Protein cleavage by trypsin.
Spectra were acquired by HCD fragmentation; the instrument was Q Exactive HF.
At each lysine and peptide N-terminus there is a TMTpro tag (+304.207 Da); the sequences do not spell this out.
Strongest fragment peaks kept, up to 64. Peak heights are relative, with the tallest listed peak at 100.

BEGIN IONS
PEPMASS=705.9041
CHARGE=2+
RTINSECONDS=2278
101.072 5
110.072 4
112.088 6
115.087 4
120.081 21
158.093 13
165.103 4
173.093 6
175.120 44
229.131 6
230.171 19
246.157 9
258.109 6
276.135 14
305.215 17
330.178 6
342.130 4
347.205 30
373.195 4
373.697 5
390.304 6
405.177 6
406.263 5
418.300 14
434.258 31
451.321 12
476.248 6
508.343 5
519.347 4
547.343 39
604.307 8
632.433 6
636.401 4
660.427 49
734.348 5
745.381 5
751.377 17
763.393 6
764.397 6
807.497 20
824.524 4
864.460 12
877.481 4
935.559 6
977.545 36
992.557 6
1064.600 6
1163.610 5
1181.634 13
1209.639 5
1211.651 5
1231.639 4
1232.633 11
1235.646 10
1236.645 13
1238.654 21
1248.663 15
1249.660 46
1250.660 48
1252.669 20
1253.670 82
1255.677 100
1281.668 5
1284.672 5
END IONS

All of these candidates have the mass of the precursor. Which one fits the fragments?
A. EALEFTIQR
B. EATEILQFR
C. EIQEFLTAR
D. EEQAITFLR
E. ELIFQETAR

Choice E (ELIFQETAR). Per candidate, the matched b and y ions number 3 for A, 3 for B, 8 for C, 3 for D and 14 for E.

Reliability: 99%
Assigned peaks:
101.072: imm Q
112.088: imm R-NH3
120.081: imm F
158.093: y1-NH3
175.120: y1
229.131: y2-NH3
246.157: y2
305.215: intact tag
330.178: y3-NH3
347.205: y3
405.177: int FQE
406.263: a1
434.258: b1
476.248: y4
519.347: a2
547.343: b2
604.307: y5
632.433: a3
660.427: b3
734.348: y6-NH3
751.377: y6
807.497: b4
864.460: y7
935.559: b5
977.545: y8
1064.600: b6